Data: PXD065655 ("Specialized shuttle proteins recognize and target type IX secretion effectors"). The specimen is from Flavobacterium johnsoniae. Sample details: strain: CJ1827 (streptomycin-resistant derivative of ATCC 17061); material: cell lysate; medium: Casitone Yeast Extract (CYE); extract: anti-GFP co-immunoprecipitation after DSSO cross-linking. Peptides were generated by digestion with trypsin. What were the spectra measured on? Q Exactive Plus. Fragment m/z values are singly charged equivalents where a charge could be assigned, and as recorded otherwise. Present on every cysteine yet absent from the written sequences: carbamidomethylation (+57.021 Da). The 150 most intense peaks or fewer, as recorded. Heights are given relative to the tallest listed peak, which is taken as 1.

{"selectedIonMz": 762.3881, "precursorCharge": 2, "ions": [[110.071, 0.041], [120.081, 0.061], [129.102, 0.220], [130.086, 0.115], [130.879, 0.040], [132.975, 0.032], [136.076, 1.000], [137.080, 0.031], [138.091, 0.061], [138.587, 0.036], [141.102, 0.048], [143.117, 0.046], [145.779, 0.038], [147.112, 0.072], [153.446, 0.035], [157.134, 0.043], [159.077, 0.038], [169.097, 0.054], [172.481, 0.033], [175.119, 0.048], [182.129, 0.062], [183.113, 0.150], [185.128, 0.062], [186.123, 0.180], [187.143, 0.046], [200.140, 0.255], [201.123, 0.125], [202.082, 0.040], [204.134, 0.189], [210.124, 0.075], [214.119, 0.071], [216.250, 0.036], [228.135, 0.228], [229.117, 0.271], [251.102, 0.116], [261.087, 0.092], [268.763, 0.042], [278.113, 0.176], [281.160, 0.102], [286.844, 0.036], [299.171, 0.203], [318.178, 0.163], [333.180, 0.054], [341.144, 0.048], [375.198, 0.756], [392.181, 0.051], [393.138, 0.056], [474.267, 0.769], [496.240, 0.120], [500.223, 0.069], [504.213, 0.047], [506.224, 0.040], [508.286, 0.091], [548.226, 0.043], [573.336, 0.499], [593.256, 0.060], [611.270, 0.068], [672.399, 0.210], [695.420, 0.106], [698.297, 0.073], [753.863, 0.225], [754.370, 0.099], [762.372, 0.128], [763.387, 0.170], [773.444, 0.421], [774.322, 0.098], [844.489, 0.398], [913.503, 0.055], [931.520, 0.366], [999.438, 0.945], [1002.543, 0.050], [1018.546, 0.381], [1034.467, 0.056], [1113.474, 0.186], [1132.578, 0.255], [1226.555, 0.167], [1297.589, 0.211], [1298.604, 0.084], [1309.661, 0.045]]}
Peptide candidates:
1. LDYNSSANVVVGSKA (90%)
Modifications: none | Elemental formula: C65H106N18O24 | Theoretical neutral mass: 1522.7627 Da | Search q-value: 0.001
Ions assigned:
136.076: imm. Y
137.080: imm. Y 13C
200.140: y2-H2O
201.123: a2
229.117: b2
392.181: b3
393.138: int DYN
506.224: b4
593.256: b5
773.444: y8
844.489: y9
913.503: y10-H2O
931.520: y10
1018.546: y11